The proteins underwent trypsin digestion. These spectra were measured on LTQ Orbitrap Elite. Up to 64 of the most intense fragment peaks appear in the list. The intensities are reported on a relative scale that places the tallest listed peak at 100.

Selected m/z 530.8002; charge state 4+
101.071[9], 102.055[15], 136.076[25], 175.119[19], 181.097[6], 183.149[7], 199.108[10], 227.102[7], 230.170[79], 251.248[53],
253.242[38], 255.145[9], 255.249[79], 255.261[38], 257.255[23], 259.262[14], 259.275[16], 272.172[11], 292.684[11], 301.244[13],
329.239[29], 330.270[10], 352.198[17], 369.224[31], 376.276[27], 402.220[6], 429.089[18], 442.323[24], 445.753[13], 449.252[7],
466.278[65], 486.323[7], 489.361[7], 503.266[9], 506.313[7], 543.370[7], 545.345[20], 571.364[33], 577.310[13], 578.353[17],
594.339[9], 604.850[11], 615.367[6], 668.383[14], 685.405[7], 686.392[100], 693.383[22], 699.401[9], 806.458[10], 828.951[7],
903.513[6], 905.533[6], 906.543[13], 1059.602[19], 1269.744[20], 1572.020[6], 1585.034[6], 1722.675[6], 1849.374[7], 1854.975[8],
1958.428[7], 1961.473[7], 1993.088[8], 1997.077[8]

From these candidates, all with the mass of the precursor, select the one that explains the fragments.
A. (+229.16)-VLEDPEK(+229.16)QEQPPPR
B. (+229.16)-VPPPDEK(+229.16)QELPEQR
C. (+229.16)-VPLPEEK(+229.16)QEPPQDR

(+229.16)-VLEDPEK(+229.16)QEQPPPR, option A.

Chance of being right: 99%
Assigned peaks:
* 101.071 = imm(Q)
* 102.055 = imm(E)
* 175.119 = y1
* 230.170 = cleaved tag
* 255.145 = y2-17
* 272.172 = y2
* 301.244 = a1
* 329.239 = b1
* 352.198 = y3-17
* 369.224 = y3
* 442.323 = b2
* 449.252 = y4-17
* 466.278 = y4
* 543.370 = a3
* 571.364 = b3
* 577.310 = y5-17
* 594.339 = y5
* 604.850 = y8^2
* 615.367 = EK(+229.16)Q internal
* 668.383 = b4-18
* 686.392 = b4
* 699.401 = b8^2
* 1269.744 = b7